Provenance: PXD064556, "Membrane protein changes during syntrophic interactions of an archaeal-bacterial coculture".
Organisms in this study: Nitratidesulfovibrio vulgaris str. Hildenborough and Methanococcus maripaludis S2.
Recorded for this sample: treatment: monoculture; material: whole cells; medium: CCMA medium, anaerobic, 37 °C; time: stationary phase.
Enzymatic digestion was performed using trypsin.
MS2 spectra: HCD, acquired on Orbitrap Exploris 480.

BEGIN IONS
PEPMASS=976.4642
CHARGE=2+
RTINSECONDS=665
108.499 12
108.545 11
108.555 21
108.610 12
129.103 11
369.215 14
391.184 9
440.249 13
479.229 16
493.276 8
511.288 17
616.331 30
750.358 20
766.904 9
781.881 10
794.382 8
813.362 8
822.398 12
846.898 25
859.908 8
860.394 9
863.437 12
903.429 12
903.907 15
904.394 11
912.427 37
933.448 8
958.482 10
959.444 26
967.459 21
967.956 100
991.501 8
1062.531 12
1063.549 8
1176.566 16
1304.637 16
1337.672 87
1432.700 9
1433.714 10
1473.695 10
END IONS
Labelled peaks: {"y4": 479.229, "y6 +RD": 750.358, "y7 +I": 863.437, "y8 +Q": 991.501, "y9 +A": 1062.531, "y10 +N": 1176.566, "y11 +Q": 1304.637, "y12 +Q": 1432.700, "y14^2 +ME": 846.898, "y15^2 +M": 912.427, "b3 +KMM": 391.184, "b12": 1473.695, "b13^2 +N": 794.382, "b14^2 +M": 859.908, "y1-H2O": 129.103, "y15-NH3^2": 903.907, "p-H2O^2": 967.459, "p-NH3^2": 967.956, "y12 isotope": 1433.714}
Proposed sequence: KMMEQQNAQIRDNMSK - 99%
Mods: none
Chemical formula: C77H134N26O27S3
Error: +3.3 ppm
Protein: Iron-sulfur cluster carrier protein (MMP0704, Q6LZC5)
Location: 23-38
Measured neutral mass: 1950.914 Da
Order not fixed by the main ion series: R11-D12, S15-K16